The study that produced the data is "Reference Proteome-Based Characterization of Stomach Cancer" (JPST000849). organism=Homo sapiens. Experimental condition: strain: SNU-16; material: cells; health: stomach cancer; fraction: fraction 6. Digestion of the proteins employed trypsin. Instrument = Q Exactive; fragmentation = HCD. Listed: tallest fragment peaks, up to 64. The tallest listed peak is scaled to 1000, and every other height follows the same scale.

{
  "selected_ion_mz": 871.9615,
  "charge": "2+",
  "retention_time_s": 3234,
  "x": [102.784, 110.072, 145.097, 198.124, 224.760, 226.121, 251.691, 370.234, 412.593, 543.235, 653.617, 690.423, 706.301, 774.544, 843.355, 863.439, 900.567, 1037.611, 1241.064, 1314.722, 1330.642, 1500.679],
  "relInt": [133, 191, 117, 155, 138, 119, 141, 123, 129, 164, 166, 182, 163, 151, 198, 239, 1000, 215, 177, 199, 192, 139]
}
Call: YGAHNYHPLPVALER(+6.02), probability 0.90
Mods: a heavy SILAC label on R15 | Elemental formula: C74[13C]6H117N23O21 | Calculated mass: 1741.8996 Da | Bond coverage: 5 of 14 | Protein: Ornithine aminotransferase, mitochondrial (OAT, P04181) | Residues: 50-64 | Stretches of unproven order: Y1-H4, P8-L9, P10-R15
Peak identities: 110.072 = Imm-H; 543.235 = b5; 690.423 = y6; 706.301 = b6; 843.355 = b7; 863.439 = parent-NH3^2; 900.567 = y8; 1037.611 = y9; 1314.722 = y11